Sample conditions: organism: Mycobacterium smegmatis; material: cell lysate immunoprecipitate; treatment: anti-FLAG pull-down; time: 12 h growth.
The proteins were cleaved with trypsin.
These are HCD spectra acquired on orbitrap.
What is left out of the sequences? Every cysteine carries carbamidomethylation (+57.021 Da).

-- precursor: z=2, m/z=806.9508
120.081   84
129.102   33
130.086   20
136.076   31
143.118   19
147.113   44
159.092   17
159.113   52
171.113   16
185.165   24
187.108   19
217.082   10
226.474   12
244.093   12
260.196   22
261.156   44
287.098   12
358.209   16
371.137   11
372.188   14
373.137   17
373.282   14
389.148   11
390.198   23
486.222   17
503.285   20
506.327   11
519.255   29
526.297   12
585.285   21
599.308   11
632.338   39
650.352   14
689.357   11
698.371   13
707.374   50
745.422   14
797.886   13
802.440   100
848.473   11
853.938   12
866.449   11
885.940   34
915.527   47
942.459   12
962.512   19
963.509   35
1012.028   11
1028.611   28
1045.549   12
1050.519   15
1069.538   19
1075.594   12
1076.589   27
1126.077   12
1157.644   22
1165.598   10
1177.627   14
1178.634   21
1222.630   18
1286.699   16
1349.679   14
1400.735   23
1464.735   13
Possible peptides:
* IVNEELIGILGGETR (confidence 99%)
Modified residues: none; Elemental formula: C70H121N19O24; Measured neutral mass: 1611.887 Da
Fragment matches: 185.165 = a2, 244.093 = internal-GGE, 373.137 = internal-NEE, 486.222 = internal-NEEL, 519.255 = y5, 585.285 = b5, 632.338 = y6, 698.371 = b6, 745.422 = y7, 802.440 = y8, 915.527 = y9, 1028.611 = y10, 1157.644 = y11, 1286.699 = y12, 1400.735 = y13